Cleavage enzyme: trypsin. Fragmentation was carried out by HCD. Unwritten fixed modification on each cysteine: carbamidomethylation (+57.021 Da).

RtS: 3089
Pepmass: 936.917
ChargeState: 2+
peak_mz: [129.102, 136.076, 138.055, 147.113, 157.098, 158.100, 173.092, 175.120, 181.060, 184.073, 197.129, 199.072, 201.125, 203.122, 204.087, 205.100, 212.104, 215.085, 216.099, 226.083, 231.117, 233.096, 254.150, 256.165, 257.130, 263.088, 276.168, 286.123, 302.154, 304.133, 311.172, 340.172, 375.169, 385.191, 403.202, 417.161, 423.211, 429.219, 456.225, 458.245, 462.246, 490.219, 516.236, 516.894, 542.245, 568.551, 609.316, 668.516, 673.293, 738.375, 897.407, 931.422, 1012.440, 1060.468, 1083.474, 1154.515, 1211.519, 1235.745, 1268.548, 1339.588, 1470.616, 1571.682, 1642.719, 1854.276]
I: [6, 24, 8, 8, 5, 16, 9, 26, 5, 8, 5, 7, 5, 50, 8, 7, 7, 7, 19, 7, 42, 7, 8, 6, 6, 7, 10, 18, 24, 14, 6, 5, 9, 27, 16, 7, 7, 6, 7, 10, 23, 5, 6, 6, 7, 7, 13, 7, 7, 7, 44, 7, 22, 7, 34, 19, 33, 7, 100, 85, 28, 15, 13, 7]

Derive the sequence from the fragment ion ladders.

Converting the precursor at m/z 936.917 (2+) to neutral mass gives 1871.819 Da.

y ladder as read from the C-terminus, with water plus a proton (19.018) as the base:
y1 175.120: +156.102 = R
y2 276.168: +101.048 = T
y3 462.246: +186.078 = W
y4 609.316: +147.070 = F
y6 897.407: +288.091 = a gap that could be C(+57.02) + Q
y7 1012.440: +115.033 = D
y8 1083.474: +71.034 = A
y9 1154.515: +71.041 = A
y10 1211.519: +57.004 = G
y11 1268.548: +57.029 = G
y12 1339.588: +71.040 = A
y13 1470.616: +131.028 = M
y14 1571.682: +101.066 = T
y15 1642.719: +71.037 = A
From: last y ion; to: whole peptide (MH+); difference: 230.11 = a gap that could be E + T, or M + V

b series read N-terminus first; origin at a proton (1.007):
b2 231.117: +230.110 = a gap that could be E + T, or M + V
b3 302.154: +71.037 = A
b4 403.202: +101.048 = T

These steps get as far as [230.110]ATMAGGAAD[288.091]FWTR, leaving the gaps open.

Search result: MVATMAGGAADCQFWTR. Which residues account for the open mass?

230.110: MV, 230.109 by calculation
288.091: C(cam)Q, 288.089 by calculation
Total: 1871.812 Da calculated, 1871.819 Da from the precursor.

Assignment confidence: confident, 99%
Explained peaks: internal-AT at 173.092, y1 at 175.120, a2 at 203.122, internal-TM-CO at 205.100, internal-TM-H2O at 215.085, b2 at 231.117, internal-TM at 233.096, y2 at 276.168, internal-ATM-H2O at 286.123, b3 at 302.154, internal-ATM at 304.133, internal-ATMA at 375.169, b4-H2O at 385.191, b4 at 403.202, y3 at 462.246, b5-H2O at 516.236, y8++ at 542.245, y4 at 609.316, y6 at 897.407, y7 at 1012.440, y8 at 1083.474, y9 at 1154.515, y10 at 1211.519, y11 at 1268.548, y12 at 1339.588, y13 at 1470.616, y14 at 1571.682, y15 at 1642.719